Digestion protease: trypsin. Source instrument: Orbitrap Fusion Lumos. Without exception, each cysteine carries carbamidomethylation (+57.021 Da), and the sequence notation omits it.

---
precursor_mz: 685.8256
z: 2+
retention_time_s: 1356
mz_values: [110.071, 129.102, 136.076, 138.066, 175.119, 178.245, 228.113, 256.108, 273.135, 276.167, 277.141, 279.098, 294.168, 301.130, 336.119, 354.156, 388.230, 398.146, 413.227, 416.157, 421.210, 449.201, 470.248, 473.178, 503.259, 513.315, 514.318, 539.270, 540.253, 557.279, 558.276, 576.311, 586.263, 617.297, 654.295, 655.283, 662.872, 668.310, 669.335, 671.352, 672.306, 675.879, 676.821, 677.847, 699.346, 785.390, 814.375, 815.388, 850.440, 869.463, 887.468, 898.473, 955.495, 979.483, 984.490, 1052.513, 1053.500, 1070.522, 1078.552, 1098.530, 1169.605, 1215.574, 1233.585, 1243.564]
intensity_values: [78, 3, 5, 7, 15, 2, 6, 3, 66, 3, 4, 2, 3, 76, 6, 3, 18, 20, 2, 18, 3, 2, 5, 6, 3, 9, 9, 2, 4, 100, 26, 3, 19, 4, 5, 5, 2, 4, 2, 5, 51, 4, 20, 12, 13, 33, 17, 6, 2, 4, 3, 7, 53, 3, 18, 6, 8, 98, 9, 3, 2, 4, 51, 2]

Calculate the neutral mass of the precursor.
1369.637 Da = 2 × (m/z − 1.00728).

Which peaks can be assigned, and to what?
y1 175.12 | y2 276.17 | y3 413.23 | y4 470.25 | y5 557.28 | y6 672.31 | y7 785.39 | y8 898.47 | y9 955.50 | y10 1070.52 | y11 1233.59 | y11++ 617.30 | b2 301.13 | b3 416.16 | b4 473.18 | b5 586.26 | b6 699.35 | b7 814.38 | y5-H2O 539.27 | y5-NH3 540.25 | y6-H2O 654.30 | y6-NH3 655.28 | y10-H2O 1052.51 | y10-NH3 1053.50 | y11-H2O 1215.57 | b3-H2O 398.15 | a2 273.14 | a6 671.35 | p-H2O++ 676.82 | internal-YD 279.10 | internal-YDG 336.12 | internal-YDGL 449.20 | H immonium 110.07 | Y immonium 136.08

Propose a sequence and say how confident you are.
HYDGLLN(deam)SGHTR, probability 0.99

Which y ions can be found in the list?
y1, y2, y3, y4, y5, y6, y7, y8, y9, y10 and y11.